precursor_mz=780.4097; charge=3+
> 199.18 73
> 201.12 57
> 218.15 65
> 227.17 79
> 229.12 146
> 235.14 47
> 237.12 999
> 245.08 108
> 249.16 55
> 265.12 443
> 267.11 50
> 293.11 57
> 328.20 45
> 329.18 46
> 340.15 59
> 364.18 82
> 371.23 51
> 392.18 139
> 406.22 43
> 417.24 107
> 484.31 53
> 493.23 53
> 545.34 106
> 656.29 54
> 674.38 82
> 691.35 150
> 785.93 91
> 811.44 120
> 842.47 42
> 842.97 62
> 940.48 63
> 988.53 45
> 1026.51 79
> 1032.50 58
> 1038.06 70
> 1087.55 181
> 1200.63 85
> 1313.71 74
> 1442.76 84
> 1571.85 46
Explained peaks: 218.15 y2 +AK, 417.24 y4 +AQ, 545.34 y5 +K, 674.38 y6 +E, 811.44 y7 +H, 406.22 y7++, 940.48 y8 +E, 1087.55 y9 +F, 1200.63 y10 +I, 1313.71 y11 +L, 1442.76 y12 +E, 785.93 y13++ +K, 842.47 y14++ +I, 988.53 y16++ +EY, 1038.06 y17++ +V, 265.12 b2 +TY, 364.18 b3 +V, 493.23 b4 +E, 656.29 b5 +Y, 1026.51 b8 +IKE, 201.12 y2-NH3, 328.20 y3-H2O, 329.18 y3-NH3, 237.12 a2, 199.18 internal LI-CO, 227.17 internal LI, 229.12 internal VE, 267.11 internal EH, 293.11 internal EY, 371.23 internal IKE, 392.18 internal YVE, 484.31 internal IKEL, 842.97 y14++ isotope
Likeliest peptide: TYVEYIKELIFEHEKAQAK
Est. probability: 0.99
Lower-ranked matches: none
Chemical formula: C109H167N25O32; Mass error: -5.8 ppm; Explained intensity: 88%; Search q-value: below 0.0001; Measured neutral mass: 2338.207 Da; Residues the ladder does not order: T1-Y2, A16-Q17, A18-K19

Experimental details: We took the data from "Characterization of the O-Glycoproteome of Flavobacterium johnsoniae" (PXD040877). Organism: Flavobacterium johnsoniae UW101. Conditions of this sample: strain: UW101; material: soluble fraction; extract: SDS-PAGE gel bands, trypsin digest. Digestion enzyme: trypsin. Spectrometer: Orbitrap Fusion Lumos.